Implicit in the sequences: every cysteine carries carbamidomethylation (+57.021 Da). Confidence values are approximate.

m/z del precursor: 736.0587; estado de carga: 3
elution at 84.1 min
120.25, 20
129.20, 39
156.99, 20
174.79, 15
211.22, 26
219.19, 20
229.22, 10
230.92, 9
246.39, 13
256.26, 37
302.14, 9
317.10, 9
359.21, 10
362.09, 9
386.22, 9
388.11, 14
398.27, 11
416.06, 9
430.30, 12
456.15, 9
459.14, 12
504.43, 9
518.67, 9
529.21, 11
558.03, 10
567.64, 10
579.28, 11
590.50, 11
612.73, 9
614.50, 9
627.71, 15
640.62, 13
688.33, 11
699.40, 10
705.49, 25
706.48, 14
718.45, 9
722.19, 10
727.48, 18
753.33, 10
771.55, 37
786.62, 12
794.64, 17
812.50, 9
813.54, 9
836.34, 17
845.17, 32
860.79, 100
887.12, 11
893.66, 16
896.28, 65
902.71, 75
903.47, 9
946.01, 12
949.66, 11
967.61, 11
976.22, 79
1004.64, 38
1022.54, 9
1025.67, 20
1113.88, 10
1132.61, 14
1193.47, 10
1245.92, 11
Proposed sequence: GVVFDTGGLDIKPASNMLLMK (very high)
PTMs: none | Formula: C98H164N24O29S2 | Precursor mass error: +0.2 ppm | Explained intensity: 37% | Cleavages seen: 11 of 20 | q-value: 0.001
Matched peaks: {"y4": 504.43, "y7": 836.34, "y9": 1004.64, "y10": 1132.61, "y11 3+": 416.06, "y15 2+": 794.64, "y16 2+": 845.17, "y17 2+": 902.71, "y18 2+": 976.22, "y19 2+": 1025.67, "b2": 156.99, "b3": 256.26, "b16 2+": 786.62, "a2 or y1-H2O": 129.20, "immonium F": 120.25}

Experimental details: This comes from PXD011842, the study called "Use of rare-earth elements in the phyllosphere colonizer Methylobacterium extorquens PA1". Material from Methylorubrum extorquens PA1 was analysed. Recorded for this sample: strain: PA1; material: bacterial cells. Protease used: trypsin. Acquisition: HCD on Orbitrap Fusion. Fragment m/z values are accurate only to about 0.5.